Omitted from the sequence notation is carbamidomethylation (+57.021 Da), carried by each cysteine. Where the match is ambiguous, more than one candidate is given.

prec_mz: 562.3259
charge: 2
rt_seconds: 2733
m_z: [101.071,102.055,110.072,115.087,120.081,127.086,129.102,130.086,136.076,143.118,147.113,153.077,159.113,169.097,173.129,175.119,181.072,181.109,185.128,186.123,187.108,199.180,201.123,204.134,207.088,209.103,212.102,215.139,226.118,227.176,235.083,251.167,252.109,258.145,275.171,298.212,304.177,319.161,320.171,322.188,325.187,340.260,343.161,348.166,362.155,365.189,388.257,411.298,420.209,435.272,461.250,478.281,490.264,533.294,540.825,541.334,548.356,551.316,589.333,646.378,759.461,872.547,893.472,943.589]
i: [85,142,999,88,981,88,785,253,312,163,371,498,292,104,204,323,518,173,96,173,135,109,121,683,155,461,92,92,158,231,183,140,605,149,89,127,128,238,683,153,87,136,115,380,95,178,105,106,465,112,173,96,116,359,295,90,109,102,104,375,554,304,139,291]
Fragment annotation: Imm-H 110.07, y1-H2O 129.10, y1-NH3 130.09, y1 147.11, a1 153.08, b1 181.07, internal AI 185.13, y2-H2O 186.12, y2-NH3 187.11, internal II-CO 199.18, y2 204.13, internal LT 215.14, internal II 227.18, b2 252.11, y5-H2O(2+) 258.15, internal AII 298.21, y3 319.16, internal IIL 340.26, b3 365.19, internal AIIL 411.30, y4 420.21, b4 478.28, y5 533.29, y6 646.38, y7 759.46, y8 872.55, y9 943.59
Proposed peptide: (carb)-HAIILLTDGK, probability 90%
Chemical formula: C50H86N14O15; Monoisotopic mass: 1122.6397 Da; Matched intensity: 55%; Bonds covered: 9 of 9; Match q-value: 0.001; Protein: Complement C2 (C2, P06681); Location: 369-378; Species: Homo sapiens; Measured neutral mass: 1122.637 Da

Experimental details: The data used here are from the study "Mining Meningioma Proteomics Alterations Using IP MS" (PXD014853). Biological source: Homo sapiens. Interaction partners of Annexin A2 (ANXA2) were sought in meningioma brain tumor tissue by immunoprecipitation with an ANXA2-specific antibody followed by LC-MS/MS. This belongs to a larger proteomics study of meningioma grades versus non-tumor controls. The sample: material: brain tumor tissue lysate; treatment: immunoprecipitation with anti-ANXA2 antibody; extract: ANXA2 immunoprecipitate, SDS-PAGE separated. The protease used was trypsin. Spectra were acquired by HCD fragmentation; the instrument was Q Exactive.